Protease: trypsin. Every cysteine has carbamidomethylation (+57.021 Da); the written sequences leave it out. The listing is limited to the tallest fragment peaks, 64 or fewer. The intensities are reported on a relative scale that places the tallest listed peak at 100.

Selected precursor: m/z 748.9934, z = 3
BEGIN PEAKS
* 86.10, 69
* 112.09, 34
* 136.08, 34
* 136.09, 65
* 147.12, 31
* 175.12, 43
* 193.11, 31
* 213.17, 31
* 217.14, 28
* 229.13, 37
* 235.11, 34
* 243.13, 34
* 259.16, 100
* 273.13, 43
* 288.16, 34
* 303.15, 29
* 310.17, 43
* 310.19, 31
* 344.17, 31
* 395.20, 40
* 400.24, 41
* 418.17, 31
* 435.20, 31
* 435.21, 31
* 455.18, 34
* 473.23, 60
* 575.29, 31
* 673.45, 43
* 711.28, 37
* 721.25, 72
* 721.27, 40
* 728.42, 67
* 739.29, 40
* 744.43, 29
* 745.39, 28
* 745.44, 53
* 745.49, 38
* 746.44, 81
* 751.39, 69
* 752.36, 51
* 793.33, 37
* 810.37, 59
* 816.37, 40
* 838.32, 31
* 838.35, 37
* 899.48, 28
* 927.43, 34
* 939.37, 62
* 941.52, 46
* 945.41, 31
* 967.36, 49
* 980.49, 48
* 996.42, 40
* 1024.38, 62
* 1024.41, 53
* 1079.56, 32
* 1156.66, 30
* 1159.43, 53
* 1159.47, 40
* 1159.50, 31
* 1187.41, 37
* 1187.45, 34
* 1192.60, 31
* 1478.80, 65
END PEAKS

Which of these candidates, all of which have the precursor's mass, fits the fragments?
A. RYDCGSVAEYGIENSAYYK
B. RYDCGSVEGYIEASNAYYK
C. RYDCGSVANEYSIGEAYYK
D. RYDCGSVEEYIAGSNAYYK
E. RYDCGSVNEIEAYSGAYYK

Choose B, RYDCGSVEGYIEASNAYYK. Count the b and y ions that match: 5 for A, 10 for B, 5 for C, 7 for D and 5 for E.

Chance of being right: 0.99
Matched peaks:
mz,ion
136.08,immonium Y
303.15,b2-NH3
310.17,y2
418.17,b3-NH3
435.20,b3
473.23,y3
711.28,a6
721.27,b6-H2O
739.29,b6
816.37,y7
838.35,b7
927.43,y8-H2O
945.41,y8
967.36,b8
1024.41,b9
1159.47,a10
1187.45,b10